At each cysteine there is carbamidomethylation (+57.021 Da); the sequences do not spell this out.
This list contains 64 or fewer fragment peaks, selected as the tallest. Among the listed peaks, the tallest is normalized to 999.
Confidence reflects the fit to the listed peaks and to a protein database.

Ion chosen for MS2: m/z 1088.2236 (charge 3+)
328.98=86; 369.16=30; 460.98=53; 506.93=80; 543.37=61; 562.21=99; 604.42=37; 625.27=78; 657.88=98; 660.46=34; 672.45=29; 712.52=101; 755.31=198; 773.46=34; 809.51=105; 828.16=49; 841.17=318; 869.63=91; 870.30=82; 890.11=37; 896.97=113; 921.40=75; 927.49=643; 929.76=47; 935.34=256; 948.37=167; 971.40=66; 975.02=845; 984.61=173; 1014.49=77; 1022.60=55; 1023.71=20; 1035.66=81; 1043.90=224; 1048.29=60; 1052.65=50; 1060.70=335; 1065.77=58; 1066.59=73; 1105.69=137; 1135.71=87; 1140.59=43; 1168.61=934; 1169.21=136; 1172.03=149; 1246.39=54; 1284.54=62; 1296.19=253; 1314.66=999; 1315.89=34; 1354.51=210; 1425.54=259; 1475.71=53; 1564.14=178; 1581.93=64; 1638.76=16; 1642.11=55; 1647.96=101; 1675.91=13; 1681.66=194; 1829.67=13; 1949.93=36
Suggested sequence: [Acetyl]-SGKEVEGVVSPADQQQPAVPEVTDITLEAAR [0.90]
Modified residues: acetylation on the N-terminus
Precursor mass error: +3.8 ppm
Matched intensity: 57%
Cleavages seen: 11 of 30
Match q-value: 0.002
From protein: 69 kDa paraflagellar rod protein (PFRA, P22225)
Measured neutral mass: 3261.649 Da
Order not shown by the fragments: S1-V5, G7-V8, P11-Q14, A18-V19, P20-D24, T26-R31
Annotation:
328.98=86 "?"; 369.16=30 "?"; 460.98=53 "?"; 506.93=80 "?"; 543.37=61 "b5"; 562.21=99 "?"; 604.42=37 "?"; 625.27=78 "?"; 657.88=98 "y12^2+"; 660.46=34 "y6"; 672.45=29 "b6"; 712.52=101 "?"; 755.31=198 "y7-H2O"; 773.46=34 "y7"; 809.51=105 "?"; 828.16=49 "b8"; 841.17=318 "b16^2+"; 869.63=91 "?"; 870.30=82 "y8-H2O"; 890.11=37 "b17^2+"; 896.97=113 "?"; 921.40=75 "?"; 927.49=643 "b9"; 929.76=47 "?"; 935.34=256 "?"; 948.37=167 "?"; 971.40=66 "y9-H2O"; 975.02=845 "b19^2+"; 984.61=173 "?"; 1014.49=77 "b10"; 1022.60=55 "?"; 1023.71=20 "?"; 1035.66=81 "?"; 1043.90=224 "?"; 1048.29=60 "?"; 1052.65=50 "?"; 1060.70=335 "?"; 1065.77=58 "?"; 1066.59=73 "?"; 1105.69=137 "?"; 1135.71=87 "?"; 1140.59=43 "?"; 1168.61=934 "y22^2+"; 1169.21=136 "?"; 1172.03=149 "?"; 1246.39=54 "?"; 1284.54=62 "?"; 1296.19=253 "y25^2+"; 1314.66=999 "y12"; 1315.89=34 "?"; 1354.51=210 "?"; 1425.54=259 "b14"; 1475.71=53 "?"; 1564.14=178 "?"; 1581.93=64 "y15"; 1638.76=16 "?"; 1642.11=55 "?"; 1647.96=101 "?"; 1675.91=13 "?"; 1681.66=194 "b16"; 1829.67=13 "?"; 1949.93=36 "?"

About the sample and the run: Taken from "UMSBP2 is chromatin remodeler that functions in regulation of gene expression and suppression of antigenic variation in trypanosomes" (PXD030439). Taxonomy: Trypanosoma brucei. Conditions of this sample: material: cell lysate; treatment: affinity pull-down with TbUMSBP2 bait; extract: high-salt eluate, SDS-PAGE gel band, tryptic digest. Enzyme: trypsin. MS/MS on LTQ Orbitrap, fragmentation by CID. Fragments were measured at unit resolution, so match them within 0.5 m/z.